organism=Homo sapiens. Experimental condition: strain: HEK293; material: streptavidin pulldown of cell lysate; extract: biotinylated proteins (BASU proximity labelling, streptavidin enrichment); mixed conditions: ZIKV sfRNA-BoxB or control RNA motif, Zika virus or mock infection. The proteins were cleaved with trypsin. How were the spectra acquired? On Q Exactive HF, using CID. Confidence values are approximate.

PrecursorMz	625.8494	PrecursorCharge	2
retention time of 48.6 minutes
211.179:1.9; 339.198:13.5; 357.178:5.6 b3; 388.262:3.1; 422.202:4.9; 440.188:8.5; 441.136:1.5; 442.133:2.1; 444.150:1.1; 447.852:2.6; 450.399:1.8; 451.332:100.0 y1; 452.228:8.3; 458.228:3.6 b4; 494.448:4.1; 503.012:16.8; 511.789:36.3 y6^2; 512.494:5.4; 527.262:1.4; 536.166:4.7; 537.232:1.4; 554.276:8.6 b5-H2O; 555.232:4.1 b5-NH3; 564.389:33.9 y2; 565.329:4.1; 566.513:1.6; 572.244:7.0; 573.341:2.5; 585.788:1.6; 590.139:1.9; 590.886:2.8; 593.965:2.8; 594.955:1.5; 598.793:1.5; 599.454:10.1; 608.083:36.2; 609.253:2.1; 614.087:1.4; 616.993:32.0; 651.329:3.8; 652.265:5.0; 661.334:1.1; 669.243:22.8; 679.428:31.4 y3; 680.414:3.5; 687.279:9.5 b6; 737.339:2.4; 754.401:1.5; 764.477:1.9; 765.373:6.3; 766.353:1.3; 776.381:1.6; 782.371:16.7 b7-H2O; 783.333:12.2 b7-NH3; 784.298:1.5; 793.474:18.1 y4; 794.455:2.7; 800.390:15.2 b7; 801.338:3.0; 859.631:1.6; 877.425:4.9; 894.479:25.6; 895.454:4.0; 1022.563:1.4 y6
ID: EVQTNDLK(tmtpro) (prob. 99%)
Mods: a TMTpro tag on K8 | Formula: C47[13C]7H92N12[15N]2O19 | Mass error: +0.3 ppm | Matched intensity: 51% | Bond coverage: 6 of 7 | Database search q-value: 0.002 | From protein: Small ribosomal subunit protein eS1 (RPS3A, P61247) | Precursor neutral mass: 1249.684 Da | Residues whose order the peaks leave open: E1-V2